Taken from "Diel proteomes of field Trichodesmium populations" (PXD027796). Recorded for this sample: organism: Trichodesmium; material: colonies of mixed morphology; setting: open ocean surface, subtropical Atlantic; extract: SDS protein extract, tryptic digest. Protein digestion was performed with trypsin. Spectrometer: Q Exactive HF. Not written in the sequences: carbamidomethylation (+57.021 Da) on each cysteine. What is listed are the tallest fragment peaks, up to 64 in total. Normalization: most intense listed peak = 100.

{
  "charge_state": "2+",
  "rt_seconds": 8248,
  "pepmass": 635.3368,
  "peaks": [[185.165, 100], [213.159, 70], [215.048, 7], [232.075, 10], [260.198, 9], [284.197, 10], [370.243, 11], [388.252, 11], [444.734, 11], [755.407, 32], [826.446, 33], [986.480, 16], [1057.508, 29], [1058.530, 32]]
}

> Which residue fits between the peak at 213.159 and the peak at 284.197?
The match is alanine (A): gap 71.038, residue mass 71.037.

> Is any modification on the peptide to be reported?
None to report.

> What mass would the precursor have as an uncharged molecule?
The value is 1268.659 Da, the product of (m/z − 1.00728) and 2.

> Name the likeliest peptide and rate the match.
VLACAGYFQLK, probability 0.99

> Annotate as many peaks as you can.
a2 185.165, b2 213.159, internal AC 232.075, y2 260.198, b3 284.197, y3-H2O 370.243, y3 388.252, y6 755.407, y7 826.446, y8 986.480, y9 1057.508

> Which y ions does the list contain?
y2, y3, y6, y7, y8 and y9.

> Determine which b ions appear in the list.
b2 and b3.